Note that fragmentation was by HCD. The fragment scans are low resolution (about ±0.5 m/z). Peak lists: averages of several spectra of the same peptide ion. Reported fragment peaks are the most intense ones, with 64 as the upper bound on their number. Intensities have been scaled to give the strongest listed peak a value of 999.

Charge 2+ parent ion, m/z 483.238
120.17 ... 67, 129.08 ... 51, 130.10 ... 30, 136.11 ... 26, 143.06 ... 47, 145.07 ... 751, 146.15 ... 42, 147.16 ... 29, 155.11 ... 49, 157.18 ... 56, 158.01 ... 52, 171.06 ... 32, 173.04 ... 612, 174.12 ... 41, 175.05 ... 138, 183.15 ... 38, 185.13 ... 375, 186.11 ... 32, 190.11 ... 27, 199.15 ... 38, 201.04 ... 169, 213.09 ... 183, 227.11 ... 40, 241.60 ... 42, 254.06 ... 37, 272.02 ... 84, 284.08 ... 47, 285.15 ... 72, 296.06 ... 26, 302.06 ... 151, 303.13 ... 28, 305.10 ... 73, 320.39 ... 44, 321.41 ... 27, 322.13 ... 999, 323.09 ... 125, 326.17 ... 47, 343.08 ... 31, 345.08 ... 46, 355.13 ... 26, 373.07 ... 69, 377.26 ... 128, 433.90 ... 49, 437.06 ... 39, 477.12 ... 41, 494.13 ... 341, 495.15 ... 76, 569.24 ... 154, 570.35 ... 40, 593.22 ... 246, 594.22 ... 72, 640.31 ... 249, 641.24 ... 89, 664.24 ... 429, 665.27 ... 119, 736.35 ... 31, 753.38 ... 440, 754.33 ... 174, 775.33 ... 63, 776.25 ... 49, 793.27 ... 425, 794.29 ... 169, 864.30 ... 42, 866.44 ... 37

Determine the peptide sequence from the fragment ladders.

Precursor at m/z 483.238 and 2+, hence neutral mass 964.461 Da.

With water plus a proton (19.018) as the starting point, the y ladder from the C-terminus reads:
y1 175.05: +156.03 = R
y2 322.13: +147.08 = F
y3 437.06: +114.93 = D
y4 494.13: +57.07 = G
y5 593.22: +99.09 = V
y6 664.24: +71.02 = A
y7 793.27: +129.03 = E
y8 864.30: +71.03 = A
Going from the last y ion to the whole peptide (MH+): 101.17 = T

b ladder from the N-terminus, baseline proton = 1.007:
b2 173.04: +172.03 = possibly A + T, or D + G
b3 302.06: +129.02 = E
b4 373.07: +71.01 = A

TAEAVGDFR is the matched peptide, and its calculated mass is 964.461 Da.

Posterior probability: 0.99
Annotation: 145.07 is a(2)+, 155.11 is b(2)-H2O+, 173.04 is b(2)+, 175.05 is y(1)+, 284.08 is b(3)-H2O+, 302.06 is b(3)+, 305.10 is y(2)-NH3+, 322.13 is y(2)+, 345.08 is a(4)+, 355.13 is b(4)-H2O+, 373.07 is b(4)+, 437.06 is y(3)+, 477.12 is y(4)-NH3+, 494.13 is y(4)+, 495.15 is y(4)+ isotope, 593.22 is y(5)+, 594.22 is y(5)+ isotope, 664.24 is y(6)+, 665.27 is y(6)+ isotope, 775.33 is y(7)-H2O+, 793.27 is y(7)+, 794.29 is y(7)+ isotope, 864.30 is y(8)+